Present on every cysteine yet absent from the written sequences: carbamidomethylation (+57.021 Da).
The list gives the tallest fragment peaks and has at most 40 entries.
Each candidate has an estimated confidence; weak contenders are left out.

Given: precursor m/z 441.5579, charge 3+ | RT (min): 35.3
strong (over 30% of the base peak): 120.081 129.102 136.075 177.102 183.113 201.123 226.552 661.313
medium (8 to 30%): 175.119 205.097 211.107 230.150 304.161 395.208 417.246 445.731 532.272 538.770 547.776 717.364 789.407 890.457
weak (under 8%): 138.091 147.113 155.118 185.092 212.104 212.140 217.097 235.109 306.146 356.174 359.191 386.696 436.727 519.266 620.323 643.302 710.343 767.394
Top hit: EVGFTKEDIER, almost certain, 99%
Elemental formula: C57H91N15O21 | Precursor mass error: +0.4 ppm | Explained intensity: 64% | Taxon: Fervidobacterium changbaicum
Labelled peaks: y1 at 175.119, y2 at 304.161, y3 at 417.246, y4 at 532.272, y5 at 661.313, y6 at 789.407, y6++ at 395.208, y7 at 890.457, y7++ at 445.731, y8++ at 519.266, y9++ at 547.776, y5-H2O at 643.302, y6-NH3++ at 386.696, y7-H2O++ at 436.727, y9-H2O++ at 538.770, b2-H2O at 211.107, a2 at 201.123, internal-GF-CO at 177.102, internal-GF at 205.097, internal-TK-H2O at 212.140, internal-TK at 230.150, internal-GFT at 306.146, internal-TKE at 359.191, imm(F) at 120.081

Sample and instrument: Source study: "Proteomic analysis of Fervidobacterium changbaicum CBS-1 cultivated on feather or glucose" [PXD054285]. The sample analysed here came from Fervidobacterium changbaicum. Comparative shotgun proteomics of the thermophilic bacterium Fervidobacterium changbaicum CBS-1 grown anaerobically on chicken feather or glucose as sole carbon source. Cellular proteome and exoproteome were analysed to find enzymes involved in feather keratin degradation. Digestion enzyme: trypsin. Which instrument? Orbitrap Exploris 480.